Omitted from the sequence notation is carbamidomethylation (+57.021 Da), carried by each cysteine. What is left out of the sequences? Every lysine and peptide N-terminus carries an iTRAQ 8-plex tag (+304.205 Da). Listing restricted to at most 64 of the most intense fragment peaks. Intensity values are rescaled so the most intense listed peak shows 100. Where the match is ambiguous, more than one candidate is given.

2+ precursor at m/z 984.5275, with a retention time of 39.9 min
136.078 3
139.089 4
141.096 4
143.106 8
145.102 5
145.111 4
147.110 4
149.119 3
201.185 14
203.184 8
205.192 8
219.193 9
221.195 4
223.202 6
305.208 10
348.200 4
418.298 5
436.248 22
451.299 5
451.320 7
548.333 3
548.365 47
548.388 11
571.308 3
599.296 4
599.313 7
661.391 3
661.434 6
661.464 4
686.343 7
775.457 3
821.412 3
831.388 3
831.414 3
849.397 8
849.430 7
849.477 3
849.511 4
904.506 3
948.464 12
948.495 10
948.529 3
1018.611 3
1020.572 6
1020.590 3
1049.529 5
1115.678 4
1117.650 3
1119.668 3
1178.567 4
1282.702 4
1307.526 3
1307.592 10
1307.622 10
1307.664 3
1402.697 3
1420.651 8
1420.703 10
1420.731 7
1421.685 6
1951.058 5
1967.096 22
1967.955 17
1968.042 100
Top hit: MYSYVTEELPK
Estimated confidence: 99%
Modifications: only the fixed ones | Molecular formula: C76[13C]14H142N18[15N]2O26S | Error: -6.6 ppm | Backbone bonds with an ion: 10 of 10 | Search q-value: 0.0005 | Protein match: S-formylglutathione hydrolase (ESD, A0ABI7ZFB1) | Residues: 120-130 | Neutral mass: 1967.040 Da | Order not fixed by the main ion series: none
Ions assigned: 548.365 y_2, 436.248 b_1, 1307.622 b_8, 1420.703 b_9, 948.495 b_5, 849.397 b_4, 599.313 b_2, 686.343 b_3, 451.320 y_1, 1049.529 b_6, 661.464 y_3, 1178.567 b_7, 1282.702 y_8, 1402.697 b_9-H2O, 136.078 immonium Y, 1020.590 y_6, 1119.668 y_7, 831.414 b_4-H2O

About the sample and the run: Sample: Felis catus. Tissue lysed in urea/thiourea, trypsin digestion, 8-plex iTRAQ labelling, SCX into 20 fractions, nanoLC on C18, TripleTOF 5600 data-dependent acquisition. Conditions of this sample: time: 7 days post-infection. The digesting enzyme was trypsin. Mass spectrometer: TripleTOF 5600.